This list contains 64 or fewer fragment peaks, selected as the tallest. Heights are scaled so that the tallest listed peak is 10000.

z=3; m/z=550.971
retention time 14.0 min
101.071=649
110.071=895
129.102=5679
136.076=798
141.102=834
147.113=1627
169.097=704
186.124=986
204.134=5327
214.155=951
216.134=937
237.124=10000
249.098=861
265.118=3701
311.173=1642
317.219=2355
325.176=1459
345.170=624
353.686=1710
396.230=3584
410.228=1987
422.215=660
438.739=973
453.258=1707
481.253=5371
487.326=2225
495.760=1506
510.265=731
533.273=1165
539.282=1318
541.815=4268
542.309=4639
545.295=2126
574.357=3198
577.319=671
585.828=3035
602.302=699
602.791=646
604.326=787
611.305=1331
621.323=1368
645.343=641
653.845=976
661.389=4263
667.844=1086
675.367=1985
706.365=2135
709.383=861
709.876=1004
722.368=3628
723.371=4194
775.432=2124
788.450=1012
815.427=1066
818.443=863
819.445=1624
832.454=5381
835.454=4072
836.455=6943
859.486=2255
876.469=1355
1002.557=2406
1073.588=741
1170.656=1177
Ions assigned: 147.11 is y_1 +K | 204.13 is y_2 +G | 317.22 is y_3 +I | 487.33 is y_5 +GL | 574.36 is y_6 +S | 661.39 is y_7 +S | 775.43 is y_8 +N | 832.45 is y_9 +G | 1002.56 is y_11 +GL | 1073.59 is y_12 +A | 1170.66 is y_13 +P | 585.83 is y_13 2+ | 216.13 is b_2 +SK | 481.25 is b_4 +QH | 325.18 is b_6 2+ +PA | 706.37 is b_7 +G | 353.69 is b_7 2+ | 819.45 is b_8 +L | 410.23 is b_8 2+ | 876.47 is b_9 +G | 438.74 is b_9 2+ | 495.76 is b_10 2+ +N | 539.28 is b_11 2+ +S | 611.31 is b_13 2+ +SG | 667.84 is b_14 2+ +L | 129.10 is y_1-H2O | 186.12 is y_2-H2O | 815.43 is y_9-NH3 | 577.32 is y_13-NH3 2+ | 709.38 is y_15-H2O 2+ | 709.88 is y_15-NH3 2+ | 345.17 is b_7-NH3 2+ | 602.30 is b_13-H2O 2+ | 602.79 is b_13-NH3 2+ | 453.26 is a_4 | 545.30 is precursor-NH3 3+ | 141.10 is internal PA-CO | 169.10 is internal PA | 510.27 is internal PAGLGN | 101.07 is immonium Q | 110.07 is immonium H
Likeliest peptide: SKQHPAGLGNSSGLIGK
Probability correct: 99%
Mods: none; Elemental formula: C70H119N23O23; Explained intensity: 56%; Cleavages seen: 14 of 16; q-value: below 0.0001; Protein match: Fumarate reductase/succinate dehydrogenase flavoprotein domain protein (Celly_2588, F0RIR1); Neutral mass: 1649.891 Da

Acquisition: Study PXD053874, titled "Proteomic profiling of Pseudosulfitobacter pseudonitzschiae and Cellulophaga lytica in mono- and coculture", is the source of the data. The study's record names Cellulophaga lytica and Pseudosulfitobacter pseudonitzschiae. Sample conditions: material: cells from agar colonies; medium: RMAR agar (1.2% agar). Digestion enzyme: trypsin. How were the spectra acquired? On Orbitrap Exploris 480, using HCD.